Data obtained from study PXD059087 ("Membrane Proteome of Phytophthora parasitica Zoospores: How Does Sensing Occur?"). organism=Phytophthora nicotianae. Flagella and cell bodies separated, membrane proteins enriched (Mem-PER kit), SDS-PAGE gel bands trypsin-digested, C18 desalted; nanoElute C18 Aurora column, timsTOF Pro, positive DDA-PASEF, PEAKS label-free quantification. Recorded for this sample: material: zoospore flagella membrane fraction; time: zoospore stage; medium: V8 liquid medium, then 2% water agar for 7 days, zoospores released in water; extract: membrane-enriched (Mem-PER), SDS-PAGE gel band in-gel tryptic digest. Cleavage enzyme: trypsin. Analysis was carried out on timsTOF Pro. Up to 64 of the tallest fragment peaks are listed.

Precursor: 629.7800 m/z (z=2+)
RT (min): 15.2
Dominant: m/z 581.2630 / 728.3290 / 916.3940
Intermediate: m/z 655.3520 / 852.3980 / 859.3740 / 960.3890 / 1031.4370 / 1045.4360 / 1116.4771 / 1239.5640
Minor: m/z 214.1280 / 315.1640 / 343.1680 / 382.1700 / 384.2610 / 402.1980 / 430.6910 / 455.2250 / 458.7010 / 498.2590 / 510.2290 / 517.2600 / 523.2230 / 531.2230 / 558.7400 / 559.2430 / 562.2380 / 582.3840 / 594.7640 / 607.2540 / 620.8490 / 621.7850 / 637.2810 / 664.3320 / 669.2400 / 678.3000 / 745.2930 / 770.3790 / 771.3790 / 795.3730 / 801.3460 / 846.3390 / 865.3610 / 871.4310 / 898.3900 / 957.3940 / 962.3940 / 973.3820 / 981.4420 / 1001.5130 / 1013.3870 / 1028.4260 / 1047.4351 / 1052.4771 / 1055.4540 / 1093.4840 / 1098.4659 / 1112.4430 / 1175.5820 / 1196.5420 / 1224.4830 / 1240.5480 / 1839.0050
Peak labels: y4 at 510.2290 | y5 +A at 581.2630 | y6 +F at 728.3290 | y7 +M at 859.3740 | y8 +G at 916.3940 | y8²⁺ at 458.7010 | y9 +E at 1045.4360 | y9²⁺ at 523.2230 | y10 +A at 1116.4771 | y10²⁺ at 558.7400 | b6 at 531.2230 | b7 +F at 678.3000 | b11 at 1112.4430 | y6-CH4SO at 664.3320 | y7-CH4SO at 795.3730 | y8-CH4SO at 852.3980 | y8-H2O at 898.3900 | y9-CH4SO at 981.4420 | y10-CH4SO at 1052.4771 | y10-H2O at 1098.4659 | b5-H2O at 382.1700
Top candidate: AAAEGMFADM(ox)TK (99%)
Mods: oxidation on M10 | Theoretical neutral mass: 1257.5370 Da | Error: +6.7 ppm | Share of listed intensity explained: 63% | Cleavages seen: 8 of 11 | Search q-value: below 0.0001 | Precursor neutral mass: 1257.545 Da | Order not shown by the fragments: D9-T11